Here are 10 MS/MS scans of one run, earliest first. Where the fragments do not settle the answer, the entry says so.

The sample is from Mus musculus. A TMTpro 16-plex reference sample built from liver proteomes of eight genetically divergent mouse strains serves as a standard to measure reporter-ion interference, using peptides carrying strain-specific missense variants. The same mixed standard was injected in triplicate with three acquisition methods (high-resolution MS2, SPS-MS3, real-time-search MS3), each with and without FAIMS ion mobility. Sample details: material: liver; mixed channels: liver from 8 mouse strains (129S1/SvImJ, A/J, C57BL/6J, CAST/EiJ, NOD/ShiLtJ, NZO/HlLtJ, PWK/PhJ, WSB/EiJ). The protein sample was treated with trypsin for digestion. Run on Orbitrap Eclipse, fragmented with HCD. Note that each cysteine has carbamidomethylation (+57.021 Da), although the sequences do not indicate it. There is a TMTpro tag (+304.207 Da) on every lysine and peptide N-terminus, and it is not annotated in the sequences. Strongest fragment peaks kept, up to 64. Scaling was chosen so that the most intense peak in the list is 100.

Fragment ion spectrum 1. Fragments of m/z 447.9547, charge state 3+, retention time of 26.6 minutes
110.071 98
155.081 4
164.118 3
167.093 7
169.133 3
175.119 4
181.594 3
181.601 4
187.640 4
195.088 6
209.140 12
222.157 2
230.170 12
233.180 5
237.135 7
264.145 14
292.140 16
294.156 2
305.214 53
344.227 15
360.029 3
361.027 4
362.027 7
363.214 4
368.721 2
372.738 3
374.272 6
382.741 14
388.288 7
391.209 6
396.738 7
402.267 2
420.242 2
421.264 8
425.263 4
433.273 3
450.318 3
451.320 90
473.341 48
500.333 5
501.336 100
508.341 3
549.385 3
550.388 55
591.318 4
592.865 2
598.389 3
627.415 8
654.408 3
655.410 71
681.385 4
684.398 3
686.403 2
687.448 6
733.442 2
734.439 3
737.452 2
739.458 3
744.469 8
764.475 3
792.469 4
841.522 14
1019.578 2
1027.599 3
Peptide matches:
1. PVPGHVK (prob. 0.99)
Modifications: only the fixed ones; Order taken from the database: none
Annotation:
b2 501.336
immonium H 110.071
y1 451.320
b4 655.410
y2 550.388
intact tag 305.214
a2 473.341
internal-PGH 292.140
y3++ 344.227
y5 841.522
internal-HV-CO 209.140
y4 744.469
y5++ 421.264
a4 627.415
b5++ 396.738
internal-HV 237.135
internal-GH-CO 167.093
y3 687.448
internal-GH 195.088
internal-VPGH 391.209
a1 374.272
internal-PG 155.081
b5 792.469
b3 598.389
a5 764.475
y4++ 372.738
internal-GHV 294.156
b1 402.267

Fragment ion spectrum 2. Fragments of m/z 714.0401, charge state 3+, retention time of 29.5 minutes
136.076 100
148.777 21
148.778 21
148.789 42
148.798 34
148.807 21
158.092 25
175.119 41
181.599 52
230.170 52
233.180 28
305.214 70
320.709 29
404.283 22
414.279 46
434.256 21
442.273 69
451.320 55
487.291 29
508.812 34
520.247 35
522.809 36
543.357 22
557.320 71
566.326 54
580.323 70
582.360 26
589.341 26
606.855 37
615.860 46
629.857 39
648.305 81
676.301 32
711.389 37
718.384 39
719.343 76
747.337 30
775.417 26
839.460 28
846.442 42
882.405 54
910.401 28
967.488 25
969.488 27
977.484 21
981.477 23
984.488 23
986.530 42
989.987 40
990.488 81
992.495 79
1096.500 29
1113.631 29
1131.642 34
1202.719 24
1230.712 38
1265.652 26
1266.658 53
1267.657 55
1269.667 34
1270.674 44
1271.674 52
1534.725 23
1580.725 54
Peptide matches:
1. VRPASSAAS(fo)VYAGAGGSGSR (prob. 0.75)
Annotation:
immonium Y 136.076
y8 648.305
y9 719.343
b9++ 580.323
intact tag 305.214
y18 1580.725
y10 882.405
y1 175.119
b10++ 629.857
b11++ 711.389
b8++ 522.809
y6 520.247
b7++ 487.291
b3-NH3++ 320.709
y12 1096.500
b13++ 775.417
y1-NH3 158.092
y11 981.477
b2-NH3 543.357
b1 404.283

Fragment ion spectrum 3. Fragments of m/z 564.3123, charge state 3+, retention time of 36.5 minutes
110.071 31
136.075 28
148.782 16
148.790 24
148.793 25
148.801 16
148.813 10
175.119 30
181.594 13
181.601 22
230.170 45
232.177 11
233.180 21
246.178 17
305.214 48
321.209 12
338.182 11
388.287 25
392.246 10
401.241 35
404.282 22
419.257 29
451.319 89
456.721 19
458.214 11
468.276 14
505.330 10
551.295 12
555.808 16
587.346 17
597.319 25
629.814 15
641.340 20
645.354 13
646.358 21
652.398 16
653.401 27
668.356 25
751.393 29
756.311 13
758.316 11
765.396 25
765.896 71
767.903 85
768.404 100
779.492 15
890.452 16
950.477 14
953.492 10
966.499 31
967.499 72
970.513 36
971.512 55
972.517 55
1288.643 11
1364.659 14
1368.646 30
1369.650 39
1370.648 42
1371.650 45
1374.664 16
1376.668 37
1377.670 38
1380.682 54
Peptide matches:
1. VGENADSQIK, carrying a sodium ion in place of a proton (+21.982 Da) at an undetermined site (prob. 0.40)
Annotation:
y1 451.319
intact tag 305.214
y6-NH3 970.513
b1 404.282
y4 779.492
y7++ 551.295

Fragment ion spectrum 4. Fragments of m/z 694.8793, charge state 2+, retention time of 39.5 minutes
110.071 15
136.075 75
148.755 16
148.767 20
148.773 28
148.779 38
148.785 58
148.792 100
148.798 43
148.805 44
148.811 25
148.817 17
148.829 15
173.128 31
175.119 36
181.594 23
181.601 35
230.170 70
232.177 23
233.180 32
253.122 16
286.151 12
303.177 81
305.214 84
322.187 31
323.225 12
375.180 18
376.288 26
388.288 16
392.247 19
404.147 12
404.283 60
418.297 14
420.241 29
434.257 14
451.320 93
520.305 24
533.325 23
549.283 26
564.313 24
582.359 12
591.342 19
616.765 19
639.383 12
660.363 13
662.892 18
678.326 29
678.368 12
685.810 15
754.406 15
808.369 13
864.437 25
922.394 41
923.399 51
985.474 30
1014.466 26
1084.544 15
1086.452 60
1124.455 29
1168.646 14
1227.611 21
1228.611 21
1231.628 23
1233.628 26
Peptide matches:
1. VCAS(fo)GMK (prob. 0.40)
Annotation:
y1 451.320
intact tag 305.214
b1 404.283
y6 985.474
a1 376.288
b2 564.313
y4 754.406
y3 639.383
y2 582.359

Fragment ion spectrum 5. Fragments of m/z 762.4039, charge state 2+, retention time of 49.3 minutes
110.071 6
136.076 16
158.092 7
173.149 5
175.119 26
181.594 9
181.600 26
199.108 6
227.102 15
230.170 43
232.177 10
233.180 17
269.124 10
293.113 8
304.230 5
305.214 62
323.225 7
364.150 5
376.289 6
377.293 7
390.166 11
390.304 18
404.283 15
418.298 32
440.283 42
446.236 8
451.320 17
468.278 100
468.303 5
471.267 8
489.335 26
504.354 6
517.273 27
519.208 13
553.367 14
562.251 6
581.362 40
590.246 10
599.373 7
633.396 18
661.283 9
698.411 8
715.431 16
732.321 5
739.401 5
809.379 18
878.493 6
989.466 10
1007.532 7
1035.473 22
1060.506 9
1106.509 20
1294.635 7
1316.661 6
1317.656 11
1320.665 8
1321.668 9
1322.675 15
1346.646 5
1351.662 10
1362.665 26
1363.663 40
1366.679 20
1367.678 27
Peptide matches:
1. LAPEYEAAAT(fo)R (prob. 0.85)
Modifications: formylation on T10; Order taken from the database: P3-E4, A8-T10
Annotation:
intact tag 305.214
b1 418.298
y5 517.273
y1 175.119
b2 489.335
y9 1035.473
y10 1106.509
a1 390.304
y7 809.379
immonium Y 136.076
b4 715.431
internal-PEYE 519.208
internal-PEY 390.166
internal-PEYEA 590.246
internal-PEYEAA 661.283
y4 446.236
y1-NH3 158.092
b6 1007.532
b5 878.493
internal-YEA 364.150

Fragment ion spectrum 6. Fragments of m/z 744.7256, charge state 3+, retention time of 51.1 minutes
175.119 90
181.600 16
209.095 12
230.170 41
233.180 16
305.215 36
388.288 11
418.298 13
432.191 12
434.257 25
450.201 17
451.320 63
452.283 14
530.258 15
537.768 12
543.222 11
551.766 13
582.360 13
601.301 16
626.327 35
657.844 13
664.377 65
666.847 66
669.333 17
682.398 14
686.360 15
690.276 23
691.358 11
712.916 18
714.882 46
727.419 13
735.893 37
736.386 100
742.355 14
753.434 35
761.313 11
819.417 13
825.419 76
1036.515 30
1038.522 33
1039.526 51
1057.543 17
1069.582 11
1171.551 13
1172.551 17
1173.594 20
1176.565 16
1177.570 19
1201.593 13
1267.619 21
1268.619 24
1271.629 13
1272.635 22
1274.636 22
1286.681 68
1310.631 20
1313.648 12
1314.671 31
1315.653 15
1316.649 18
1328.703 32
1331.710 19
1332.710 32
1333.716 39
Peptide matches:
1. EAGEQVASSPAEVAEK + a sodium ion in place of a proton (+21.982 Da) (site open) (prob. 0.40)
Annotation:
y1 451.320
intact tag 305.215
b1 434.257
y10++ 657.844
b5 819.417
b4 691.358
y7 1069.582

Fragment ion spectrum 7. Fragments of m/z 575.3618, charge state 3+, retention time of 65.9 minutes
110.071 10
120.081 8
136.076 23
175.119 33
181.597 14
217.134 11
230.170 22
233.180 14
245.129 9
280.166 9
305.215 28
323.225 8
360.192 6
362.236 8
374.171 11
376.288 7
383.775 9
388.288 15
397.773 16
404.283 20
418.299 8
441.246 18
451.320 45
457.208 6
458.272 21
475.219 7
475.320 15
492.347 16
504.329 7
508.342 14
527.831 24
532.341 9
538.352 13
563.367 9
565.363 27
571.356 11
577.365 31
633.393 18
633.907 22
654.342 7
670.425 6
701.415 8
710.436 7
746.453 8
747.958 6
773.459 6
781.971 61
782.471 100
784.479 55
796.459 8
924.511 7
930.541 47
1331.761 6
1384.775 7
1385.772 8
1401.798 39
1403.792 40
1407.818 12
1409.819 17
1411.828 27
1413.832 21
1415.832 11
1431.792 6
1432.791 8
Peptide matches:
1. GKPYVLPSVR (prob. 0.99)
Modifications: only the fixed ones; Order taken from the database: P3-Y4, P7-V9
Annotation:
y8 930.541
y1 175.119
b5++ 577.365
intact tag 305.215
b4++ 527.831
immonium Y 136.076
b6++ 633.907
y4 458.272
y4-NH3 441.246
b2++ 397.773
y5 571.356
b1 362.236
internal-PYV 360.192
y6 670.425

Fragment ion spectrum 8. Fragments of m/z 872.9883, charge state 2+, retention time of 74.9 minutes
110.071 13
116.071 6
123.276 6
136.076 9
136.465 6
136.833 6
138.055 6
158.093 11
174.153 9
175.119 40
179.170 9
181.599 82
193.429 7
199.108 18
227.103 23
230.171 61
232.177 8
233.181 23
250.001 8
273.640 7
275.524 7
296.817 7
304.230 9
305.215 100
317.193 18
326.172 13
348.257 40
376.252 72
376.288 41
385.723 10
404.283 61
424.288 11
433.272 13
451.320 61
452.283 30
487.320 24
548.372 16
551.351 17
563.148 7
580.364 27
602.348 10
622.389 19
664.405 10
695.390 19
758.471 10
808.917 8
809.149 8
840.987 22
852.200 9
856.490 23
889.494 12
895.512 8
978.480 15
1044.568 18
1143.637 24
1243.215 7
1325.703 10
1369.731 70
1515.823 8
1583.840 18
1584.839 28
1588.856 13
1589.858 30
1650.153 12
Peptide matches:
1. APQ(deam)VSTPTLVEAAR (prob. 0.50)
Annotation:
intact tag 305.215
b1 376.252
y13 1369.731
a1 348.257
y1 175.119
y11 1143.637
y8 856.490
y10 1044.568
y3 317.193
internal-PQ(deam)V 326.172
b6 889.494
y1-NH3 158.093
b3 602.348

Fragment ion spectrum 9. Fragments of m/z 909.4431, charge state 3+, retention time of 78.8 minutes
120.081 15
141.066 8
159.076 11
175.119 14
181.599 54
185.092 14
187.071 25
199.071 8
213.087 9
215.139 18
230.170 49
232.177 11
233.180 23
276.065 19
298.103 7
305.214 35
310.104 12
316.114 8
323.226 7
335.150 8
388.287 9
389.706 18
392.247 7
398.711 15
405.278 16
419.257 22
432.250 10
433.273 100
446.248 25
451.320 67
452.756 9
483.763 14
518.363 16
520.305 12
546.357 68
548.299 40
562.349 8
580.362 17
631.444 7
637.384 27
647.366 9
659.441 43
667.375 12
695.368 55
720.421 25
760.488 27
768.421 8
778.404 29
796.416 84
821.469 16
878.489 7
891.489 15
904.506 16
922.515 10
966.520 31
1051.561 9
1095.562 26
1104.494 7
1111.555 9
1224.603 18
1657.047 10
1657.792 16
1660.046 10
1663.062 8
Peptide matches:
1. NEFTLGEECELETMTGEK at M+1 (prob. 0.99)
Modifications: only the fixed ones; Order taken from the database: L5-G6, C9-T15
Annotation:
b4 796.416
y1 451.320
b3 695.368
b2 548.299
intact tag 305.214
b6 966.520
b4-H2O 778.404
y3 637.384
b7 1095.562
y4-H2O 720.421
b1 419.257
b8 1224.603
y2 580.362
immonium F 120.081
b5-H2O 891.489
a3 667.375
a2 520.305
a4 768.421
y2-H2O 562.349
internal-GEE 316.114
internal-GEE-H2O 298.103

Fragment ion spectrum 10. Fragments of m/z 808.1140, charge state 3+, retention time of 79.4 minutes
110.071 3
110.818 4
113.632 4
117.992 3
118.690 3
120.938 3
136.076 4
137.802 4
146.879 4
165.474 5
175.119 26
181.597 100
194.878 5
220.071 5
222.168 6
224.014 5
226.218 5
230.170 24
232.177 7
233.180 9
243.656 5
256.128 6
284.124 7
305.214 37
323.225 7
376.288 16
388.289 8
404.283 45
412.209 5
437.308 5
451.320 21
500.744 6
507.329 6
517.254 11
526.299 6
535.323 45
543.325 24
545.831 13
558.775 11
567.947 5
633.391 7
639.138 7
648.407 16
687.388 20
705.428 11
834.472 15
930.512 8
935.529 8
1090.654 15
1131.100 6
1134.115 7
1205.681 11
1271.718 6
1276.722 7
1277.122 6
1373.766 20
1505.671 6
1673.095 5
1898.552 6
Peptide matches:
1. VMLGETNPADS(fo)KPGTIR (prob. 0.90)
Modifications: formylation on S11; Order taken from the database: T6-N7, S11-K12, P13-I16
Annotation:
b2 535.323
b1 404.283
intact tag 305.214
y1 175.119
y5 543.325
y10 1373.766
y10++ 687.388
b3 648.407
a1 376.288
b5 834.472
y7 1090.654
y7++ 545.831
b4 705.428
y8 1205.681
internal-PAD 284.124
y9 1276.722
internal-PGT 256.128
y5-NH3 526.299
a2 507.329